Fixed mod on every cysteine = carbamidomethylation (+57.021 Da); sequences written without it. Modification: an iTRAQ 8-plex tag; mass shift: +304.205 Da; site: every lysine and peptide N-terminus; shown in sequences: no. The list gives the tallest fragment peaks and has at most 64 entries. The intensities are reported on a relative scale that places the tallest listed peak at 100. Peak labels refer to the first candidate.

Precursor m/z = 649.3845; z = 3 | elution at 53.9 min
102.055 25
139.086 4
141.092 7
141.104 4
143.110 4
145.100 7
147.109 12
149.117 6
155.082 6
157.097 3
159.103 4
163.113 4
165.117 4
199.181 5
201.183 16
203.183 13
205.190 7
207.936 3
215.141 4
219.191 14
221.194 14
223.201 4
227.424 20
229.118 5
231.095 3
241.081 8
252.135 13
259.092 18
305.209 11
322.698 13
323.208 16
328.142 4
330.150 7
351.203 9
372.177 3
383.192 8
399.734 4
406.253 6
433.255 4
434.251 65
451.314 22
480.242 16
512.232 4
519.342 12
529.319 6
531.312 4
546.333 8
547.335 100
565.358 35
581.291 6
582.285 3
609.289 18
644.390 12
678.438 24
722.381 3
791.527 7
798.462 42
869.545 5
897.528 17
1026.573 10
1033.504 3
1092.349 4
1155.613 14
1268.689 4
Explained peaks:
- 102.055: imm. E
- 155.082: internal-PG
- 157.097: internal-GV
- 229.118: internal-VE
- 231.095: internal-EE-CO
- 241.081: internal-EE-H2O
- 252.135: internal-PPG
- 259.092: internal-EE
- 305.209: whole tag
- 351.203: internal-PPGV
- 372.177: internal-EEL
- 383.192: internal-PGVE
- 406.253: a1
- 434.251: b1
- 451.314: y1
- 480.242: internal-PPGVE
- 512.232: internal-PGVEE
- 519.342: a2
- 529.319: b2-H2O
- 547.335: b2
- 565.358: y2
- 644.390: b3
- 678.438: y3
- 791.527: y4
- 798.462: b5
- 897.528: b6
- 1026.573: b7
- 1155.613: b8
- 1268.689: b9
Candidate sequences: {"ELPPGVEELLNK": 0.99}
Monoisotopic mass: 1945.1346 Da | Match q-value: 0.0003 | Measured neutral mass: 1945.132 Da

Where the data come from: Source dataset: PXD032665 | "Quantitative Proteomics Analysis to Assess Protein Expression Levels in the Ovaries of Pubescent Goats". The specimen is from Capra hircus. Experimental condition: strain: Anhui white goat; material: ovary; itraq mix: prepubertal and pubertal ovaries. enzyme=trypsin. Run on Q Exactive HF.